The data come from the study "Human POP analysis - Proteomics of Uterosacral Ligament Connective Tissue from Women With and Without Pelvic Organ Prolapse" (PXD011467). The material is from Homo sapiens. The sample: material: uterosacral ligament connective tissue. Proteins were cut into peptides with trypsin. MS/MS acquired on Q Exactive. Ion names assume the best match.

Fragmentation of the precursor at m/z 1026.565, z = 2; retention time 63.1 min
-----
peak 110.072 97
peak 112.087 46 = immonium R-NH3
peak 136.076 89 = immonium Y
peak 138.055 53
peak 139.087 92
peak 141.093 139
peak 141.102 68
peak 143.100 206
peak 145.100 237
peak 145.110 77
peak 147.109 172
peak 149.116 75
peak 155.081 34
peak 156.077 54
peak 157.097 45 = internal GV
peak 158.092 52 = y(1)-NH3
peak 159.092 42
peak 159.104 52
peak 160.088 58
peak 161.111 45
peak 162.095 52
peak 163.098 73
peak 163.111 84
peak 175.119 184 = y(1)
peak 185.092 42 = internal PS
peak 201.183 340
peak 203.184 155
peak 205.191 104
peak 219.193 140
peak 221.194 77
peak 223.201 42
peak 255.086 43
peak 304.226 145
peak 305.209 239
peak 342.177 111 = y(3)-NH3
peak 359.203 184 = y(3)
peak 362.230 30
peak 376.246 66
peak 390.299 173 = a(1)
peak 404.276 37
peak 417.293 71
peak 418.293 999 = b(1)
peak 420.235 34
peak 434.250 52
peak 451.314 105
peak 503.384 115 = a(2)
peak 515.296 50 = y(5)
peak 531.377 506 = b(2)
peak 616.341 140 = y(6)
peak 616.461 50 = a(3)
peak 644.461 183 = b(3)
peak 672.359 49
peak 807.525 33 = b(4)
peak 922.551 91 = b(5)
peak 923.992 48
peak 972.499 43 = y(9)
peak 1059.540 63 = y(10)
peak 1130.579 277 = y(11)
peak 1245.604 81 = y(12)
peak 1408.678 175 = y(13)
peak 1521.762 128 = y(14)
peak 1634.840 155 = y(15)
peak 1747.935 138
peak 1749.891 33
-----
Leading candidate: (+304.21)-LLIYDASNLETGVPSR
Estimated confidence: confident
PTMs: an iTRAQ 8-plex tag on the N-terminus | Calculated monoisotopic mass: 2051.1206 Da | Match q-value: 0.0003